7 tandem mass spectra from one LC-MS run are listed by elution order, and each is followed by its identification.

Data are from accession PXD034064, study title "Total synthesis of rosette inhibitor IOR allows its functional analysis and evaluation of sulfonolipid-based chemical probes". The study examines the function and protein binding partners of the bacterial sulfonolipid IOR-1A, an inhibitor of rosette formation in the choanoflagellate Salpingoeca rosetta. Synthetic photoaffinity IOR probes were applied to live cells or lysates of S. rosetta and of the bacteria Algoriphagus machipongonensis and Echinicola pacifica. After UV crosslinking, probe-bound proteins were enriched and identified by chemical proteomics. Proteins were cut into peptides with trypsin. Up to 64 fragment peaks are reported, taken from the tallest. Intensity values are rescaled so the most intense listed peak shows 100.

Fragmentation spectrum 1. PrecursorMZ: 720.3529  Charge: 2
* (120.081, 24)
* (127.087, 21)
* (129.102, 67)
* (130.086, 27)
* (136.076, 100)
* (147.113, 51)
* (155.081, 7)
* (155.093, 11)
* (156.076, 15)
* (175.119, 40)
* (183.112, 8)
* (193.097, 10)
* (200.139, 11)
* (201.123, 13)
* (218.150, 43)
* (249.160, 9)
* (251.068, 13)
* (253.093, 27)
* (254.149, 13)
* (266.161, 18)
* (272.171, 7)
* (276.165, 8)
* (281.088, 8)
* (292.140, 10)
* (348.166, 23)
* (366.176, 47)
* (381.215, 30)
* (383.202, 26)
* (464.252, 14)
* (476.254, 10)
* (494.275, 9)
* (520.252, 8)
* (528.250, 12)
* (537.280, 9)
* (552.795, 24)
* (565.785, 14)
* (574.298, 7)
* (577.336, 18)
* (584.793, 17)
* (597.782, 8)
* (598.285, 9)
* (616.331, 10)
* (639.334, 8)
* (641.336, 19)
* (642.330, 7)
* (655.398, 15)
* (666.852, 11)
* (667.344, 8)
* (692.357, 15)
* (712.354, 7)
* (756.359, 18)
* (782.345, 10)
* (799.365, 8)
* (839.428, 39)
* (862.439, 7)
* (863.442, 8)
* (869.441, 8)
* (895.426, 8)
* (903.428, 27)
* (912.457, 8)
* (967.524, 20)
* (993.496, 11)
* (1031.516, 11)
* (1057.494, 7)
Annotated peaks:
y1 147.113
y2 218.150
y3 381.215
y4 528.250
y5 641.336
y6 756.359
y7 903.428
b3 366.176
b4 537.280
b6 799.365
b7 912.457
y1-18 129.102
y1-17 130.086
y2-18 200.139
y4-64 464.252
y5-64 577.336
y6-64 692.357
y7-64 839.428
y8-17 1057.494
y9-17^2 597.782
b3-18 348.166
b4-17 520.252
b6-17 782.345
b7-17 895.426
a2 201.123
DH internal 253.093
Imm-F 120.081
Imm-Y 136.076
y9-17^2 iso1 598.285
Proposed sequence: LDHK[Carbamyl]FDLM[Oxidation]YAK
Posterior probability: 90%
Measured neutral mass: 1438.691 Da
Residues whose order the peaks leave open: L1-H3

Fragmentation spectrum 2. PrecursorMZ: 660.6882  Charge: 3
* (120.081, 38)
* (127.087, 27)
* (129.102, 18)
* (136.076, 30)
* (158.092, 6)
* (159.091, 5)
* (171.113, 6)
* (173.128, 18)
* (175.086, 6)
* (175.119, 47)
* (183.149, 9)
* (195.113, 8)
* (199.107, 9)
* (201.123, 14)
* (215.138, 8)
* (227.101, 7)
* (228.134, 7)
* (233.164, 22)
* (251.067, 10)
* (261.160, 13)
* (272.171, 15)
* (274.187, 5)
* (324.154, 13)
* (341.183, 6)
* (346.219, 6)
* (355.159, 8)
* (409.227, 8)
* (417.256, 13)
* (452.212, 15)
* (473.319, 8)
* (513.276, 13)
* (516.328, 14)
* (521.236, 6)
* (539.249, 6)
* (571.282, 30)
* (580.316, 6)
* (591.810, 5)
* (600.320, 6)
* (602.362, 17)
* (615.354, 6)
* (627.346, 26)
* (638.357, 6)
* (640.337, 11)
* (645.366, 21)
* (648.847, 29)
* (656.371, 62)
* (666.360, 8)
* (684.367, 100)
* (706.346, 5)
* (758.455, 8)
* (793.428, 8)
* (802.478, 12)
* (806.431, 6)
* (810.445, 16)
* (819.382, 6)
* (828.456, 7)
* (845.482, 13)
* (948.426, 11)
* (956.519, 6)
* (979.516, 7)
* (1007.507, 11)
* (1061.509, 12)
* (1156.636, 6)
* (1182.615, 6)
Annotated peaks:
y1 175.119
y2 346.219
y3 417.256
y4 516.328
y5 645.366
y6 758.455
y7 845.482
y10^2 600.320
y11^2 648.847
b5 571.282
b6 684.367
b9 1007.507
y1-17 158.092
y7-17 828.456
y8-17 956.519
y10-17 1182.615
y10-17^2 591.810
y11-17^2 640.337
b6-18 666.360
a6 656.371
a9 979.516
GI internal 171.113
SL-28 internal 173.128
PP internal 195.113
PE-28 internal 199.107
SL internal 201.123
PE internal 227.101
PPE internal 324.154
PEQ internal 355.159
PPEQ internal 452.212
PPEQS internal 539.249
Proposed sequence: EREVGIPPEQSLEVAK[Carbamyl]R
Posterior probability: 90%
Species: Salpingoeca rosetta
Measured neutral mass: 1979.043 Da
Residues whose order the peaks leave open: E1-G5, P8-E9

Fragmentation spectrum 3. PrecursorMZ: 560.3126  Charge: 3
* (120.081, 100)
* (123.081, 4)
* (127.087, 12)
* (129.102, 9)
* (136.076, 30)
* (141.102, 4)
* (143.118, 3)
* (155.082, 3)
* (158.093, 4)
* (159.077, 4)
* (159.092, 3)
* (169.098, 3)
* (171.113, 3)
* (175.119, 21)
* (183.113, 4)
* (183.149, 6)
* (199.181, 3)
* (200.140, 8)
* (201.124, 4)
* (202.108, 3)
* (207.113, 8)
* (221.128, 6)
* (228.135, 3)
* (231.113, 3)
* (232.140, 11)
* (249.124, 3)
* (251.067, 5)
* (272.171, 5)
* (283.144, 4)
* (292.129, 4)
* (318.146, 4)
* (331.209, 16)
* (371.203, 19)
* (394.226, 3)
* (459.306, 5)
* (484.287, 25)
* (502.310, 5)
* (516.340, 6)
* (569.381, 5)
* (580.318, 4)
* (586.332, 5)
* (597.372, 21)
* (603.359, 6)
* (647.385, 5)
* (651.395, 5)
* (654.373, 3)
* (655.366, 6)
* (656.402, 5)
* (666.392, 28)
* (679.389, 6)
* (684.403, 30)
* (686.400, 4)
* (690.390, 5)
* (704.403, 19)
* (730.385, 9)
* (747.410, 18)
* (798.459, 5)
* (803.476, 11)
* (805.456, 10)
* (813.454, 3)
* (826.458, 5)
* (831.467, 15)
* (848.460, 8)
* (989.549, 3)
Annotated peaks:
y1 175.119
y2 232.140
y3 331.209
y4 502.310
y5 603.359
y6 690.390
y7 747.410
y8 848.460
b3 371.203
b4 484.287
b5 597.372
b6 684.403
b7 831.467
b9 989.549
y1-17 158.093
y5-17 586.332
y7-17 730.385
b2-17^2 120.081
b6-18 666.392
b7-18 813.454
a5 569.381
a7 803.476
TG internal 159.077
LS-18 internal 183.113
LS internal 201.124
FT-28 internal 221.128
FT-18 internal 231.113
FT internal 249.124
Proposed sequence: RVDLLSFTGSTK[Carbamyl]VGR
Posterior probability: 90%
Species: Salpingoeca rosetta
Measured neutral mass: 1677.916 Da
Residues whose order the peaks leave open: R1-D3

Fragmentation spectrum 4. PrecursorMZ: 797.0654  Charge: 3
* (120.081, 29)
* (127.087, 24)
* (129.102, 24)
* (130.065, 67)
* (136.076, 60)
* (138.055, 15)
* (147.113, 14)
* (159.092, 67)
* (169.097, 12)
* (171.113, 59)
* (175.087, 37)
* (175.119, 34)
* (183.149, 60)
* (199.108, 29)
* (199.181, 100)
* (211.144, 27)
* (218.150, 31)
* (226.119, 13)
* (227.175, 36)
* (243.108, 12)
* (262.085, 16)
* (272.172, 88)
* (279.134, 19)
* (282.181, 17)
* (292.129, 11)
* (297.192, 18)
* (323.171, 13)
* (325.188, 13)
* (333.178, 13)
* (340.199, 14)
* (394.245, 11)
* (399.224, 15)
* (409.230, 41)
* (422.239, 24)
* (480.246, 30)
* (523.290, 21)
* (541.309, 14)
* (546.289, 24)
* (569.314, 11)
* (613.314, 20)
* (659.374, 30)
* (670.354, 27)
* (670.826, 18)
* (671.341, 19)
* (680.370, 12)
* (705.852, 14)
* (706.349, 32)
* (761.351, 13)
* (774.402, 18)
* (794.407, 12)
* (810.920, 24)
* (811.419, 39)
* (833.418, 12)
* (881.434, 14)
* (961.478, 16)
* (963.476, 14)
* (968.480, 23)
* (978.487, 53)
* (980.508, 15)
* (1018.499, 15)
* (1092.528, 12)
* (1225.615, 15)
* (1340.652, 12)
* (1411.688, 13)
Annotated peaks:
y1 147.113
y2 218.150
y3 333.178
y4 480.246
y6 680.370
y7 794.407
y8 881.434
y9 978.487
y10 1092.528
b2 227.175
b4 399.224
b9 980.508
b13 1411.688
b13^2 706.349
y1-18 129.102
y9-17 961.478
b9-17 963.476
a2 199.181
PAK[Carbamyl] internal 340.199
Imm-F 120.081
Proposed sequence: LIGDPAK[Carbamyl]NQVAM[Oxidation]NPSNTVFDAK
Posterior probability: 85%
Other candidates: none of these (confidence 15%)
Measured neutral mass: 2388.174 Da
Residues whose order the peaks leave open: G3-D4, P5-Q9, V10-M12, T17-V18

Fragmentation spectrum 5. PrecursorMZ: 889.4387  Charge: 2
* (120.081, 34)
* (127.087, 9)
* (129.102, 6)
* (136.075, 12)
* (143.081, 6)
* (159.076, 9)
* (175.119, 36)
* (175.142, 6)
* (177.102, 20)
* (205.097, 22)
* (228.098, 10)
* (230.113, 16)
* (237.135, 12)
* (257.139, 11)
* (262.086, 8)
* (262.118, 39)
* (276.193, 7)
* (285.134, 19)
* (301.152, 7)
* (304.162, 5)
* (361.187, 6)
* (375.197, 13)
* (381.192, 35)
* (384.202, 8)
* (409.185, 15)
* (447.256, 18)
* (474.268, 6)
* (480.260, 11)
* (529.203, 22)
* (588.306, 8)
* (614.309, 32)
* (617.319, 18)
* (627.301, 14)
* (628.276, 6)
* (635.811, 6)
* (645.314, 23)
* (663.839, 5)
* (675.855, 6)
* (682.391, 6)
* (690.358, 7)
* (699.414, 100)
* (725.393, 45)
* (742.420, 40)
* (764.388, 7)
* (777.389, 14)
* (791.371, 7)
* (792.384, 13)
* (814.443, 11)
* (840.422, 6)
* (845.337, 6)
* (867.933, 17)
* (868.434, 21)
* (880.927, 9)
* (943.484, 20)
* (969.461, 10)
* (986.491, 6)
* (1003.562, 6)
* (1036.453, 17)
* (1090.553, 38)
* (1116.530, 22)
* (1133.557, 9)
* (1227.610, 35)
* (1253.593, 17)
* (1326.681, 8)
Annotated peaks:
y1 175.119
y2 304.162
y3 375.197
y4 474.268
y6 742.420
y8 986.491
y9 1133.557
y10^2 635.811
b2 205.097
b3 262.118
b4 409.185
b6 645.314
b7 792.384
b9 1036.453
y6-17 725.393
y7-17 840.422
y8-17 969.461
y9-17 1116.530
y10-17 1253.593
b6-18 627.301
a2 177.102
a4 381.192
a6 617.319
a7 764.388
precursor-17^2 880.927
VH internal 237.135
HF-28 internal 257.139
HF internal 285.134
FVH internal 384.202
HFED internal 529.203
Imm-F 120.081
Proposed sequence: GFGFVHFEDPK[Carbamyl]VAER
Posterior probability: 90%
Measured neutral mass: 1776.863 Da
Residues whose order the peaks leave open: G1-F2, E8-D9, P10-K11

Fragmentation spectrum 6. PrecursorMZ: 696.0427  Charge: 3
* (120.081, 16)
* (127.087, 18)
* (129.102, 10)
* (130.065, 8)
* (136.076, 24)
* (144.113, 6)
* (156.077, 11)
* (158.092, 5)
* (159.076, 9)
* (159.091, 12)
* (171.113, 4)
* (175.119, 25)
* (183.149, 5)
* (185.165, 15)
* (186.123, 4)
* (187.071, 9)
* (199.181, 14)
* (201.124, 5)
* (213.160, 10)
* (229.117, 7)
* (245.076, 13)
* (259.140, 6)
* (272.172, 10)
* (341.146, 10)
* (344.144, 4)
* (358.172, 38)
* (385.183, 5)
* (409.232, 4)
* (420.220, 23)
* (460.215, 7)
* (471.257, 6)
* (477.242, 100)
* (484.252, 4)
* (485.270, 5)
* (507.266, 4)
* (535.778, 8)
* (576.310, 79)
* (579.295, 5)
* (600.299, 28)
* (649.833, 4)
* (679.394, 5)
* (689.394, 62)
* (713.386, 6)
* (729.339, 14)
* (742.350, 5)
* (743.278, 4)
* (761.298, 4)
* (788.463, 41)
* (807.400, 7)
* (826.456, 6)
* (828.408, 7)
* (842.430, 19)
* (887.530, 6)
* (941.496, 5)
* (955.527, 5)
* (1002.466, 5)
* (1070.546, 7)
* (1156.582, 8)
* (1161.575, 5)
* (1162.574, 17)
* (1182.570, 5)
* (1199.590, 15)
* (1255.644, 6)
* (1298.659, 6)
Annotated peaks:
y1 175.119
y4 420.220
y5 477.242
y6 576.310
y7 689.394
y8 788.463
y9 887.530
b2 187.071
b3 358.172
b4 471.257
b8 842.430
b9 955.527
b10 1070.546
b10^2 535.778
b11 1199.590
b11^2 600.299
b12 1298.659
b12^2 649.833
y1-17 158.092
y2-17 259.140
y5-17 460.215
b3-17 341.146
b11-17 1182.570
a2 159.076
LG internal 171.113
VL-28 internal 185.165
GK internal 186.123
ID-28 internal 201.124
VL internal 213.160
ID internal 229.117
DE internal 245.076
DEV internal 344.144
Proposed sequence: DAK[Carbamyl]LGKGEIDEVVLVGGSTR
Posterior probability: 85%
Other candidates: none of these (confidence 15%)
Measured neutral mass: 2085.106 Da
Residues whose order the peaks leave open: D1-A2, G5-E8, G17-T19

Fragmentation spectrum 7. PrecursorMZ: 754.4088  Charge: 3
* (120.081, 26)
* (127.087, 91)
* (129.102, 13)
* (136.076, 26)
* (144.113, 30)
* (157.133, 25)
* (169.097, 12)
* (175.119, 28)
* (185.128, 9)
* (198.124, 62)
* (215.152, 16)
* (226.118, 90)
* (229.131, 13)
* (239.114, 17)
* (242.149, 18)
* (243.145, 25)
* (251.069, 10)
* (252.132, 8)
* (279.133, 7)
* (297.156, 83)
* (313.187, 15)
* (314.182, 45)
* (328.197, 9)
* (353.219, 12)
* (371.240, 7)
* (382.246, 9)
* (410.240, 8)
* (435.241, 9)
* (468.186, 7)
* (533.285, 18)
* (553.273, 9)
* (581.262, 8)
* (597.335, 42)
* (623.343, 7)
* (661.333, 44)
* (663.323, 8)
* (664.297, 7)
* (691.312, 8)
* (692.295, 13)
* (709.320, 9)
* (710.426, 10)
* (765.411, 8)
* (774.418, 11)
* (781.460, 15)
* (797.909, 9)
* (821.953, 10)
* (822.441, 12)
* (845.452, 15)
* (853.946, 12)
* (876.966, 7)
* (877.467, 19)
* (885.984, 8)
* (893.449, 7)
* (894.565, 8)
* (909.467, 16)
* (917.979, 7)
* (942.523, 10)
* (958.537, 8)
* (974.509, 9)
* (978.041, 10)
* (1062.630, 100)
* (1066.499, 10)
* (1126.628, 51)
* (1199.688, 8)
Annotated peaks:
y1 175.119
y3 435.241
y5 661.333
y6 774.418
y7 845.452
y8 958.537
y10 1126.628
y15^2 853.946
y16^2 917.979
y17^2 974.509
b2 243.145
b3 314.182
y3-64 371.240
y5-64 597.335
y7-64 781.460
y10-64 1062.630
y11-64 1199.688
y11-18^2 623.343
y15-64^2 821.953
y16-64^2 885.984
y16-17^2 909.467
y17-64^2 942.523
b2-17 226.118
b3-17 297.156
b4-17 410.240
a1 144.113
a2 215.152
AI-28 internal 157.133
PA internal 169.097
AI internal 185.128
TH internal 239.114
IQ internal 242.149
AIQ internal 313.187
PALA internal 353.219
NDTH internal 468.186
Proposed sequence: K[Carbamyl]AAIQLNDTHPALAIPELM[Oxidation]R
Posterior probability: 90%
Species: Salpingoeca rosetta
Measured neutral mass: 2260.205 Da
Residues whose order the peaks leave open: K1-A2, L6-H10, P11-A12, P16-E17, L18-M19